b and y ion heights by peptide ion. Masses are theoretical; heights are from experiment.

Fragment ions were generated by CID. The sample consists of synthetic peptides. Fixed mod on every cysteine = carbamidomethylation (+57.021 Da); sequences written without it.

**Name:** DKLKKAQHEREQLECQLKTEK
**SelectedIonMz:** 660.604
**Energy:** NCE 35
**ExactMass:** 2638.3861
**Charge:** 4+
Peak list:
[189.105, 3] [y3^2] [205.139, 2] [b5^3] [206.799, 4] [y5^3] [243.158, 13] [b4^2] [244.129, 44] [b2] [253.153, 6] [y4^2]
[271.504, 4] [b7^3] [276.155, 35] [y2] [307.205, 8] [b5^2] [317.191, 6] [b8^3] [342.724, 5] [b6^2] [357.213, 56] [b3]
[360.205, 5] [b9^3] [377.203, 52] [y3] [383.538, 7] [y9^3] [412.239, 2] [b10^3] [426.224, 10] [y10^3] [453.739, 76] [y7^2]
[455.253, 10] [b11^3] [469.238, 14] [y11^3] [475.283, 27] [b8^2] [485.308, 27] [b4] [497.939, 45] [b12^3] [505.298, 57] [y4]
[518.261, 25] [y8^2] [521.272, 32] [y12^3] [535.634, 52] [b13^3] [539.804, 51] [b9^2] [564.286, 26] [y13^3] [574.803, 55] [y9^2]
[578.648, 220] [b14^3] [609.972, 75] [y14^3] [613.403, 65] [b5] [617.854, 48] [b10^2] [618.382, 187] [y5] [631.992, 999] [b15^3]
[638.832, 230] [y10^2] [674.678, 65] [b16^3] [676.337, 63] [y16^3] [682.376, 30] [b11^2] [684.440, 31] [b6] [703.353, 29] [y11^2]
[712.372, 42] [b17^3] [719.036, 117] [y17^3] [746.405, 147] [b12^2] [746.441, 147] [y6] [755.071, 34] [b18^3] [781.404, 48] [y12^2]
[788.753, 132] [b19^3] [802.947, 86] [b13^2] [812.499, 48] [b7] [831.767, 325] [b20^3] [842.127, 30] [y20^3] [845.925, 60] [y13^2]
[867.468, 248] [b14^2] [906.471, 83] [y7] [914.455, 107] [y14^2] [947.484, 50] [b15^2] [949.558, 13] [b8] [978.484, 24] [y15^2]
[1011.513, 117] [b16^2] [1014.002, 71] [y16^2] [1035.514, 24] [y8] [1068.055, 100] [b17^2] [1078.050, 63] [y17^2] [1078.600, 25] [b9]
[1148.598, 6] [y9] [1182.626, 1] [b19^2] [1234.702, 2] [b10] [1276.657, 3] [y10] [1491.803, 1] [b12] [1561.800, 2] [y12]
END

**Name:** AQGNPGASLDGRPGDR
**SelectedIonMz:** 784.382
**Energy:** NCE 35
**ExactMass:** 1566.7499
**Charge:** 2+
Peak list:
[257.124, 11] [b3] [290.146, 19] [y2] [347.167, 15] [y3] [371.167, 52] [b4] [443.230, 15] [y8^2] [444.220, 552] [y4]
[468.220, 32] [b5] [486.746, 8] [y9^2] [522.265, 38] [y10^2] [525.242, 39] [b6] [596.279, 193] [b7] [599.302, 498] [y12^2]
[600.321, 104] [y5] [611.302, 18] [b13^2] [656.324, 204] [y13^2] [657.343, 750] [y6] [683.311, 210] [b8] [684.834, 239] [y14^2]
[697.326, 101] [b15^2] [772.370, 1] [y7] [796.395, 164] [b9] [885.454, 13] [y8] [911.422, 999] [b10] [968.443, 11] [b11]
[972.486, 12] [y9] [1043.523, 15] [y10] [1100.544, 25] [y11] [1124.544, 493] [b12] [1197.597, 21] [y12] [1221.597, 6] [b13]
[1278.619, 14] [b14] [1311.640, 141] [y13] [1368.661, 17] [y14] [1393.646, 728] [b15]
END

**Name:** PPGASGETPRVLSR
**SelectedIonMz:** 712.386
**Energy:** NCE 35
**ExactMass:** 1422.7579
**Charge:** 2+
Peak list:
[252.134, 38] [b3] [262.151, 63] [y2] [323.171, 108] [b4] [375.235, 120] [y3] [410.203, 104] [b5] [414.756, 84] [y7^2]
[467.225, 83] [b6] [474.303, 130] [y4] [475.738, 88] [b10^2] [525.272, 367] [b11^2] [551.304, 56] [y10^2] [596.267, 469] [b7]
[615.333, 999] [y12^2] [625.330, 578] [b13^2] [630.405, 183] [y5] [663.860, 952] [y13^2] [727.457, 159] [y6] [794.368, 45] [b9]
[828.505, 380] [y7] [950.469, 153] [b10] [957.548, 29] [y8] [1014.569, 119] [y9] [1049.537, 42] [b11] [1101.601, 77] [y10]
[1162.621, 84] [b12] [1172.638, 263] [y11] [1229.660, 86] [y12] [1249.654, 387] [b13] [1326.712, 23] [y13]
END

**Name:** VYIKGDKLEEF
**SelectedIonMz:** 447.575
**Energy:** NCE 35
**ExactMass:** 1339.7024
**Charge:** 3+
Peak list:
[166.086, 86] [y1] [252.663, 2] [b4^2] [263.139, 160] [b2] [281.173, 1] [b5^2] [295.129, 8] [y2] [333.179, 1] [y5^2]
[338.687, 5] [b6^2] [376.223, 14] [b3] [390.692, 3] [y6^2] [402.734, 2] [b7^2] [419.203, 6] [y7^2] [424.171, 4] [y3]
[459.276, 5] [b8^2] [483.251, 28] [y8^2] [504.318, 4] [b4] [523.798, 26] [b9^2] [537.255, 3] [y4] [539.793, 999] [y9^2]
[561.340, 2] [b5] [588.319, 172] [b10^2] [621.324, 548] [y10^2] [665.350, 7] [y5] [676.366, 8] [b6] [780.377, 3] [y6]
[804.461, 1] [b7] [837.399, 36] [y7] [917.545, 1] [b8] [965.494, 5] [y8] [1078.578, 1] [y9]
END

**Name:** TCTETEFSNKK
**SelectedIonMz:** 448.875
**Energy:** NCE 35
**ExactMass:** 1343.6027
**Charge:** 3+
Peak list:
[138.108, 1] [y2^2] [147.113, 5] [y1] [195.129, 3] [y3^2] [238.645, 5] [y4^2] [262.086, 141] [b2] [275.208, 4] [y2]
[312.179, 200] [y5^2] [363.133, 11] [b3] [376.701, 14] [y6^2] [389.251, 22] [y3] [427.224, 104] [y7^2] [476.283, 75] [y4]
[491.746, 98] [y8^2] [492.176, 98] [b4] [542.269, 999] [y9^2] [593.224, 32] [b5] [599.756, 20] [b10^2] [622.285, 351] [y10^2]
[623.351, 133] [y5] [722.266, 35] [b6] [752.394, 13] [y6] [853.441, 28] [y7] [869.335, 2] [b7] [956.367, 4] [b8]
[982.484, 1] [y8] [1083.532, 1] [y9]
END

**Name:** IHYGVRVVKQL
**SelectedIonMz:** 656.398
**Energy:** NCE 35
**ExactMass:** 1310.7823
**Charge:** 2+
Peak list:
[251.150, 307] [b2] [260.160, 74] [y2] [285.655, 1] [b5^2] [388.255, 93] [y3] [413.240, 11] [b7^2] [414.214, 201] [b3]
[421.285, 1] [y7^2] [462.774, 41] [b8^2] [471.235, 29] [b4] [487.324, 30] [y4] [526.822, 195] [b9^2] [531.327, 70] [y9^2]
[570.303, 53] [b5] [586.392, 25] [y5] [590.851, 999] [b10^2] [599.856, 685] [y10^2] [726.405, 40] [b6] [742.493, 88] [y6]
[825.473, 73] [b7] [841.562, 33] [y7] [898.583, 314] [y8] [924.541, 315] [b8] [1052.636, 501] [b9] [1061.647, 771] [y9]
[1180.695, 2] [b10] [1198.705, 4] [y10]
END

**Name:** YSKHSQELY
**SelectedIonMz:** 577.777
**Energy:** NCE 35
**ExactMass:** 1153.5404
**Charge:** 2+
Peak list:
[182.081, 43] [y1] [251.103, 16] [b2] [295.165, 81] [y2] [302.148, 5] [b5^2] [366.177, 9] [b6^2] [379.198, 29] [b3]
[388.682, 3] [y6^2] [424.208, 13] [y3] [430.698, 53] [b7^2] [452.730, 31] [y7^2] [487.241, 999] [b8^2] [496.246, 191] [y8^2]
[516.257, 30] [b4] [552.266, 26] [y4] [603.289, 33] [b5] [639.298, 10] [y5] [731.347, 47] [b6] [776.357, 49] [y6]
[860.390, 95] [b7] [904.452, 27] [y7] [973.474, 44] [b8] [991.484, 9] [y8]
END

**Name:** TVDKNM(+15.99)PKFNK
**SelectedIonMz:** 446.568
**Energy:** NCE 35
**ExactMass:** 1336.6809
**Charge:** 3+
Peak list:
[131.081, 2] [y2^2] [147.113, 17] [y1] [201.123, 87] [b2] [204.616, 1] [y3^2] [261.156, 10] [y2] [268.663, 1] [y4^2]
[316.150, 26] [b3] [317.190, 15] [y5^2] [353.165, 13] [b6^2] [408.224, 40] [y3] [447.729, 1] [y7^2] [465.739, 18] [b8^2]
[511.776, 143] [y8^2] [536.319, 11] [y4] [539.273, 26] [b9^2] [558.288, 24] [b5] [569.290, 999] [y9^2] [596.295, 95] [b10^2]
[618.824, 60] [y10^2] [633.372, 25] [y5] [705.324, 6] [b6] [780.407, 1] [y6] [802.376, 2] [b7] [894.450, 9] [y7]
[1022.545, 1] [y8] [1077.540, 1] [b9]
END

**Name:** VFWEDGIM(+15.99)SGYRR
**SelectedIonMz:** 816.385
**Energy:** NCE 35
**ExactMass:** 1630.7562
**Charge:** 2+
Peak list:
[247.144, 5] [b2] [331.220, 15] [y2] [433.223, 53] [b3] [478.243, 999] [y8^2] [535.756, 118] [y9^2] [551.305, 36] [y4]
[562.266, 48] [b4] [600.277, 31] [y10^2] [638.337, 22] [y5] [677.293, 229] [b5] [693.317, 57] [y11^2] [734.314, 88] [b6]
[766.851, 46] [y12^2] [847.398, 47] [b7] [898.456, 5] [y7] [955.478, 225] [y8] [994.434, 18] [b8] [1070.505, 18] [y9]
[1081.466, 7] [b9] [1199.547, 14] [y10] [1301.551, 8] [b11] [1385.627, 2] [y11] [1457.652, 60] [b12]
END

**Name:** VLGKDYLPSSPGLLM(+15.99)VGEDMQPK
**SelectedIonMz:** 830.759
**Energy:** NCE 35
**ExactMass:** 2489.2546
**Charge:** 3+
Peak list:
[244.166, 19] [y2] [252.136, 2] [y4^2] [257.155, 3] [b5^2] [372.224, 25] [y3] [374.171, 8] [y6^2] [395.229, 2] [b7^2]
[398.276, 5] [b4] [487.271, 8] [b9^2] [503.265, 27] [y4] [513.303, 12] [b5] [525.733, 4] [y9^2] [530.787, 7] [b10^2]
[579.314, 15] [b11^2] [582.275, 29] [y10^2] [607.824, 17] [b12^2] [618.292, 25] [y5] [664.366, 35] [b13^2] [667.328, 16] [y12^2]
[676.366, 29] [b6] [715.855, 231] [y13^2] [720.909, 37] [b14^2] [747.334, 65] [y6] [789.451, 242] [b7] [794.426, 251] [b15^2]
[802.887, 999] [y15^2] [804.356, 468] [y7] [843.960, 31] [b16^2] [851.413, 223] [y16^2] [872.471, 24] [b17^2] [886.503, 15] [b8]
[903.424, 65] [y8] [907.955, 18] [y17^2] [936.992, 45] [b18^2] [973.535, 22] [b9] [989.487, 20] [y18^2] [994.506, 25] [b19^2]
[1050.459, 92] [y9] [1060.026, 22] [b20^2] [1060.567, 131] [b10] [1111.048, 19] [y20^2] [1124.055, 187] [b21^2] [1139.558, 24] [y21^2]
[1157.620, 6] [b11] [1163.543, 45] [y10] [1172.582, 16] [b22^2] [1214.642, 9] [b12] [1276.628, 11] [y11] [1327.726, 16] [b13]
[1333.649, 9] [y12] [1430.702, 9] [y13] [1440.810, 9] [b14] [1604.766, 1] [y15] [1686.913, 2] [b16]
END

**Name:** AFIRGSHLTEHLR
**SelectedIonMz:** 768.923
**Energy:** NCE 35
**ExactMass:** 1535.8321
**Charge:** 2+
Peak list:
[219.113, 18] [b2] [288.203, 74] [y2] [332.197, 75] [b3] [384.722, 12] [y6^2] [385.209, 22] [b7^2] [425.262, 651] [y3]
[453.251, 25] [y7^2] [488.298, 272] [b4] [492.275, 47] [b9^2] [525.278, 129] [y9^2] [545.319, 65] [b5] [554.305, 134] [y4]
[556.796, 58] [b10^2] [603.329, 152] [y10^2] [625.325, 489] [b11^2] [632.352, 137] [b6] [655.352, 300] [y5] [659.871, 530] [y11^2]
[681.867, 483] [b12^2] [733.405, 203] [y12^2] [768.436, 5] [y6] [882.494, 139] [b8] [905.495, 268] [y7] [983.542, 115] [b9]
[992.527, 158] [y8] [1049.549, 839] [y9] [1112.585, 999] [b10] [1205.650, 16] [y10] [1249.644, 132] [b11] [1318.734, 38] [y11]
[1362.728, 383] [b12]
END

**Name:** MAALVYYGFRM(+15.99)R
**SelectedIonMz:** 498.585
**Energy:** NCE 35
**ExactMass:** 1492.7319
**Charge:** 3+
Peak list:
[175.119, 50] [y1] [203.085, 74] [b2] [274.122, 78] [b3] [313.166, 4] [y4^2] [322.154, 2] [y2] [341.676, 12] [y5^2]
[387.206, 46] [b4] [423.208, 13] [y6^2] [478.255, 12] [y3] [486.274, 51] [b5] [504.740, 55] [y7^2] [554.274, 231] [y8^2]
[586.800, 1] [b10^2] [610.816, 251] [y9^2] [625.324, 5] [y4] [646.334, 999] [y10^2] [682.345, 467] [y5] [812.401, 3] [b7]
[869.423, 1] [b8] [1220.625, 1] [y9]
END

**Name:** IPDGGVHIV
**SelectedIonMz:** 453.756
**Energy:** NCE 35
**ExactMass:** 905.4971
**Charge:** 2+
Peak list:
[211.144, 39] [b2] [231.170, 40] [y2] [234.152, 1] [y4^2] [291.174, 1] [y6^2] [326.171, 17] [b3] [338.674, 193] [b7^2]
[348.687, 7] [y7^2] [368.229, 13] [y3] [383.193, 6] [b4] [395.216, 302] [b8^2] [397.214, 999] [y8^2] [440.214, 2] [b5]
[467.298, 3] [y4] [524.319, 8] [y5] [539.282, 8] [b6] [581.341, 31] [y6] [676.341, 189] [b7] [696.367, 140] [y7]
[789.425, 8] [b8] [793.420, 143] [y8]
END